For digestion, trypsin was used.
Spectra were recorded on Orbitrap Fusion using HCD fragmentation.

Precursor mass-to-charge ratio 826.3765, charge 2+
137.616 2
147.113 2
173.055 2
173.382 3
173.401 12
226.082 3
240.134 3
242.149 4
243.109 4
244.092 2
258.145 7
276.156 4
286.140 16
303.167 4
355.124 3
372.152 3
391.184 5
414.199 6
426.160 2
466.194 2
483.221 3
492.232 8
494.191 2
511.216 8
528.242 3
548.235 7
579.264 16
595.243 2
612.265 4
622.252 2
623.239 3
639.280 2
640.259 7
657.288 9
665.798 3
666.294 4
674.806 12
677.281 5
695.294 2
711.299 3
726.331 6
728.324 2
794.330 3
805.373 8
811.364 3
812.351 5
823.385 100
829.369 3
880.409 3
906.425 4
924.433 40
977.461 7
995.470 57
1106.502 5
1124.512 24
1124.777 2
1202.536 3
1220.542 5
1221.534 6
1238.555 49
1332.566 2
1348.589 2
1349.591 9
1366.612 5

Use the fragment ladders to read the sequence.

The 2+ precursor ion, m/z 826.3765, has neutral mass 1650.738 Da.

Reading from the C-terminal end, the y series starts at water plus a proton (19.018):
y1 147.113: +128.095 = K
y2 276.156: +129.043 = E
y3 391.184: +115.028 = D
y4 492.232: +101.048 = T
y5 579.264: +87.032 = S
y6 726.331: +147.067 = F
y7 823.385: +97.054 = P
y8 924.433: +101.048 = T
y9 995.470: +71.037 = A
y10 1124.512: +129.042 = E
y11 1238.555: +114.043 = N
y12 1366.612: +128.057 = Q
Going from the last y ion to the whole peptide (MH+): 285.13 = perhaps E + R, or V + W (order unknown)

Reading from the N-terminal end, the b series starts at a proton (1.007):
b2 173.055: +172.048 = perhaps D + G (order unknown)
b3 286.140: +113.085 = L/I
b4 414.199: +128.059 = Q
b5 528.242: +114.043 = N
b6 657.288: +129.046 = E
b7 728.324: +71.036 = A
b8 829.369: +101.045 = T

Reading, N- to C-terminus: [172.048]LQNEATPFSTDEK (unresolved stretches are given as masses). L = Leu or Ile.

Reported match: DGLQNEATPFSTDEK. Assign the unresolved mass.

The gap of 172.048 is DG, calculated 172.048.
The whole peptide comes to 1650.737 Da, against 1650.738 measured.

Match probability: 99%
Assignments: y1 147.113, b2 173.055, internal-NE-18 226.082, internal-LQ 242.149, internal-QN 243.109, internal-NE 244.092, a3 258.145, y2 276.156, b3 286.140, internal-QNE 372.152, y3 391.184, b4 414.199, y4 492.232, b5-17 511.216, b5 528.242, internal-PFSTD 548.235, y5 579.264, b6-18 639.280, b6-17 640.259, b6 657.288, y12-18^2+ 674.806, internal-PFSTDE 677.281, b7-17 711.299, y6 726.331, b7 728.324, y7-18 805.373, b8-18 811.364, b8-17 812.351, y7 823.385, b8 829.369, y8-18 906.425, y8 924.433, y9-18 977.461, y9 995.470, y10-18 1106.502, y10 1124.512, y11-18 1220.542, y11-17 1221.534, y11 1238.555, y12-17 1349.591, y12 1366.612